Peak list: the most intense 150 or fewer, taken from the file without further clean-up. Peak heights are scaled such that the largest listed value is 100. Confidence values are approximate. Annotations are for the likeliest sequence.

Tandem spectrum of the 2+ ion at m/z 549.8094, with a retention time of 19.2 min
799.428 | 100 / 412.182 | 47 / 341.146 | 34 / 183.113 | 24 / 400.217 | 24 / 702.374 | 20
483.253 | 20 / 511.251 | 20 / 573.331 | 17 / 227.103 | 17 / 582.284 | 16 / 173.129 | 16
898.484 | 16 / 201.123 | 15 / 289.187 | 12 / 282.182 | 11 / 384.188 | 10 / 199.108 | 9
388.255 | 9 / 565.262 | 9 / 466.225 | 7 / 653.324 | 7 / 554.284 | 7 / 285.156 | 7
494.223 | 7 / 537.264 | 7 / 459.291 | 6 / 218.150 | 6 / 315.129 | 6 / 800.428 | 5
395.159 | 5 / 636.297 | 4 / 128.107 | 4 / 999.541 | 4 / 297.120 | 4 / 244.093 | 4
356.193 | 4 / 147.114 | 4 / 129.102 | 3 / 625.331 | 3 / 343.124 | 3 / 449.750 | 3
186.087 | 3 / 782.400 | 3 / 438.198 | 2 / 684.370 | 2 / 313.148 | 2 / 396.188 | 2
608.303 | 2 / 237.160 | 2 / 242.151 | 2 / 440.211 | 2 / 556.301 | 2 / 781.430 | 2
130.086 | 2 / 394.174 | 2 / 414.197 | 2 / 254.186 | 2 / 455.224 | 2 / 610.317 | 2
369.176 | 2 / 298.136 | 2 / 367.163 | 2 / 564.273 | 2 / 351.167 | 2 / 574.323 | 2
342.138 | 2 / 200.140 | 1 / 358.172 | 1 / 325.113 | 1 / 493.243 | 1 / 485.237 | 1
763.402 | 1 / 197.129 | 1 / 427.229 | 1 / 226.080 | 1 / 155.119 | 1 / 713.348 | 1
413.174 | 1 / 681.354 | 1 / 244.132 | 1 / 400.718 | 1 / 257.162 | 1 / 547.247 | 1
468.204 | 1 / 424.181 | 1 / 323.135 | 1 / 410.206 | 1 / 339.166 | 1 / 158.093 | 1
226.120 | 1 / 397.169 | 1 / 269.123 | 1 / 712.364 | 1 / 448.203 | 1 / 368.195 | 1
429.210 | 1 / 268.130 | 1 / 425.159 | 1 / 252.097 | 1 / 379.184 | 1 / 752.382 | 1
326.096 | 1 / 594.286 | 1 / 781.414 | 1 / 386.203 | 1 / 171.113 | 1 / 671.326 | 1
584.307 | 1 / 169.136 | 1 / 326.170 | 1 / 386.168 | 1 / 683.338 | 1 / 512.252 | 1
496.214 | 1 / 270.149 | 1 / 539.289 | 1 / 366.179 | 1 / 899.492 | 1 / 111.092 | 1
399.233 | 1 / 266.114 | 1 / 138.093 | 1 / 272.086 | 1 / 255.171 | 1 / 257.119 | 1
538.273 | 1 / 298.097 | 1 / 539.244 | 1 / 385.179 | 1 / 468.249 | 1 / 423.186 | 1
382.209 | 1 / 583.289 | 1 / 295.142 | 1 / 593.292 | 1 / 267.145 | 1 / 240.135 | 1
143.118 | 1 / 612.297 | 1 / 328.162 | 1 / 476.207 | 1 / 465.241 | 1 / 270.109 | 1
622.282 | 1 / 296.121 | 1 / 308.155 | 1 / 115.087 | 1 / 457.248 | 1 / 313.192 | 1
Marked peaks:
m/z 147.114: y1
m/z 218.150: y2
m/z 289.187: y3
m/z 388.255: y4
m/z 459.291: y5
m/z 573.331: y6
m/z 702.374: y7
m/z 799.428: y8
m/z 400.217: y8 2+
m/z 898.484: y9
m/z 449.750: y9 2+
m/z 999.541: y10
m/z 201.123: b2
m/z 129.102: y1-H2O
m/z 130.086: y1-NH3
m/z 200.140: y2-H2O
m/z 556.301: y6-NH3
m/z 684.370: y7-H2O
m/z 781.430: y8-H2O
m/z 782.400: y8-NH3
m/z 183.113: b2-H2O
m/z 282.182: b3-H2O
m/z 173.129: a2
m/z 143.118: internal AV-CO
m/z 158.093: internal NA-CO
m/z 171.113: internal AV
m/z 186.087: internal NA
m/z 197.129: internal VP
m/z 199.108: internal PE-CO
m/z 226.080: internal EN-H2O
m/z 227.103: internal PE
m/z 242.151: internal AVA
m/z 244.093: internal EN
m/z 285.156: internal NAV
m/z 297.120: internal ENA-H2O
m/z 315.129: internal ENA
m/z 323.135: internal PEN-H2O
m/z 326.170: internal VPE
m/z 341.146: internal PEN
m/z 356.193: internal NAVA
m/z 412.182: internal PENA
m/z 414.197: internal ENAV
m/z 440.211: internal VPEN
m/z 511.251: internal PENAV
m/z 582.284: internal PENAVA
m/z 400.718: y8 2+ M+1
m/z 512.252: internal PENAV M+1
m/z 583.289: internal PENAVA M+1
m/z 800.428: y8 M+1
m/z 899.492: y9 M+1
Leading candidate: VTVPENAVAAK
Posterior probability: 0.99
Mods: none; Backbone bonds with an ion: 10 of 10; Protein's organism: Oryctolagus cuniculus; Neutral mass: 1097.604 Da; Order not shown by the fragments: none

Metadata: Organism of origin: Oryctolagus cuniculus cuniculus. The digesting enzyme was trypsin. Analysis was carried out on TripleTOF 5600.